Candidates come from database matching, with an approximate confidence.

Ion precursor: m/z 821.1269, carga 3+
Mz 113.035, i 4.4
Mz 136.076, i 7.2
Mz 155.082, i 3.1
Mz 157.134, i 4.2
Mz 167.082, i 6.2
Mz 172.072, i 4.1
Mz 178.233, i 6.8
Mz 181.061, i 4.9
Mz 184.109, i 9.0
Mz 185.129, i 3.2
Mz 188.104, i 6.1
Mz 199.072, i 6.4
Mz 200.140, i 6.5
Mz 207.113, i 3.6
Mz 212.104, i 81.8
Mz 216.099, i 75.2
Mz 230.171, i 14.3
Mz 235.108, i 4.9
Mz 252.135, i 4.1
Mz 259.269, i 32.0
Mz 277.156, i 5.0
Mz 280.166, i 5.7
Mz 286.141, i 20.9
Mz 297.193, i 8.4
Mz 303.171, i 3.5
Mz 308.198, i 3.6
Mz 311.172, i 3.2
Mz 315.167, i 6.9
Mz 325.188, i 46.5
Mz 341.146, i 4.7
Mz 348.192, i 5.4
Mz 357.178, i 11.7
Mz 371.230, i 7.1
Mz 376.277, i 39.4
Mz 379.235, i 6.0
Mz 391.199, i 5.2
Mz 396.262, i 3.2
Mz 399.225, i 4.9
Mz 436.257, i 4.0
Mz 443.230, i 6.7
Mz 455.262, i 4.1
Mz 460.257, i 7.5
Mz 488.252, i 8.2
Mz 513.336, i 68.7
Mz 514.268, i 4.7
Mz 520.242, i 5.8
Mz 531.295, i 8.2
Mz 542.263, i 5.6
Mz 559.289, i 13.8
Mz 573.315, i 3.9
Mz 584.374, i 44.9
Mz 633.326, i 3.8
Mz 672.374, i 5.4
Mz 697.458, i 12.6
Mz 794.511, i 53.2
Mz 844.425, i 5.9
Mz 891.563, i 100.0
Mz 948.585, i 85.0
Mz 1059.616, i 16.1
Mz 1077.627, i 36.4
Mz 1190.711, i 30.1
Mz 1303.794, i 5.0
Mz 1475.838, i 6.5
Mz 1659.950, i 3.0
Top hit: TNVPNIYAIGDIIEGPPLAHK(+229.16)
ID confidence: 99%
Elemental formula: C110[13C]4H182N27[15N]O32
Calculated monoisotopic mass: 2460.3579 Da
Mass error: +0.4 ppm
Backbone bonds with an ion: 13 of 20
Taxon: Bacillus subtilis
Neutral mass: 2460.359 Da
Ions assigned:
y6+: 891.563
y7+: 948.585
PN internal: 212.104
b2+: 216.099
y2+: 513.336
y5+: 794.511
PNI internal: 325.188
y3+: 584.374
y1+: 376.277
y8+: 1077.627
y9+: 1190.711
IGD internal: 286.141
y8-H2O+: 1059.616
tag ion: 230.171
PNIYA internal: 559.289
y4+: 697.458
AIGD internal: 357.178
PN-CO internal: 184.109
PNIY internal: 488.252
Imm-Y: 136.076
b3+: 315.167
y12+: 1475.838
b2-NH3+: 199.072
a2+: 188.104
PPLA internal: 379.235
PNIYAI internal: 672.374
IYA internal: 348.192
NIY internal: 391.199
y10+: 1303.794
IY internal: 277.156
YA internal: 235.108
IGDI internal: 399.225
AI-CO internal: 157.134
GPP internal: 252.135
PPL internal: 308.198
YA-CO internal: 207.113
NVP internal: 311.172
AI internal: 185.129
GP internal: 155.082

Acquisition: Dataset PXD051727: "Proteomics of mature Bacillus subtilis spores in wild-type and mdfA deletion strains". The sample was prepared from Bacillus subtilis PY79. Experimental condition: strain: PY79; material: mature spores; extract: high pH reversed-phase peptide fraction; fraction: 4. Digestion was done with trypsin. Instrument: Orbitrap Fusion.